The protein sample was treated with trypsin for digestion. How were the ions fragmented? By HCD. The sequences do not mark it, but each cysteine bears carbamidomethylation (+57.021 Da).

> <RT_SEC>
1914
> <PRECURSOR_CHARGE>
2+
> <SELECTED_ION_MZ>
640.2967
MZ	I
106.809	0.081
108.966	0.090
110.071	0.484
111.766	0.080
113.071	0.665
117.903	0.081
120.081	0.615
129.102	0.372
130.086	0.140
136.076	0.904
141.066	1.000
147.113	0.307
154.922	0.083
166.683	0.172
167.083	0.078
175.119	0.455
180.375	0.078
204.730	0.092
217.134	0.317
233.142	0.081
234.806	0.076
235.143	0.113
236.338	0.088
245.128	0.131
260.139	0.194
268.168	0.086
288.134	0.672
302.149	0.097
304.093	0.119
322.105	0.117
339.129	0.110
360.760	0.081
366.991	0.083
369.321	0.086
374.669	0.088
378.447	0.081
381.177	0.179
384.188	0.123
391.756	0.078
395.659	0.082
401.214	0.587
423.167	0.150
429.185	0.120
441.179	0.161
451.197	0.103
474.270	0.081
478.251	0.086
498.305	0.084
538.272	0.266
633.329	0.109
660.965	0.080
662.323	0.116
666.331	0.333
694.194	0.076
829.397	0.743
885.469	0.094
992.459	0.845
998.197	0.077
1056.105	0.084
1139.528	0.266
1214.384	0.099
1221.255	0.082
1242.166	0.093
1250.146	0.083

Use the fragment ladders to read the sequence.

Since the precursor at m/z 640.2967 has charge 2+, its neutral mass is 1278.579 Da.

y ladder as read from the C-terminus, with water plus a proton (19.018) as the base:
y1 175.119: +156.101 = R
y3 401.214: +226.095 = possibly E + P
y4 538.272: +137.058 = H
y5 666.331: +128.059 = Q
y6 829.397: +163.066 = Y
y7 992.459: +163.062 = Y
y8 1139.528: +147.069 = F
Subtract the last y ion from the whole peptide (MH+): 140.06 = P with the terminal +43.01

In the b series, reading runs from the N-terminus and begins at a proton (1.007):
b1 141.066: +140.059 = P with the terminal +43.01
b2 288.134: +147.068 = F
b3 451.197: +163.063 = Y

Putting the steps together: (carb)-PFYYQH<226.095>R. This is not a full sequence.

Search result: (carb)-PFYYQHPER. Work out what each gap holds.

- PE: calculated 226.095, observed 226.095
The peptide's calculated mass is 1278.578 Da.

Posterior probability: 99%
Ion assignments: [(110.071, "Imm-H"), (113.071, "a1"), (120.081, "Imm-F"), (136.076, "Imm-Y"), (141.066, "b1"), (175.119, "y1"), (260.139, "a2"), (288.134, "b2"), (384.188, "y3-NH3"), (401.214, "y3"), (429.185, "internal-YQH"), (451.197, "b3"), (538.272, "y4"), (666.331, "y5"), (829.397, "y6"), (992.459, "y7"), (1139.528, "y8")]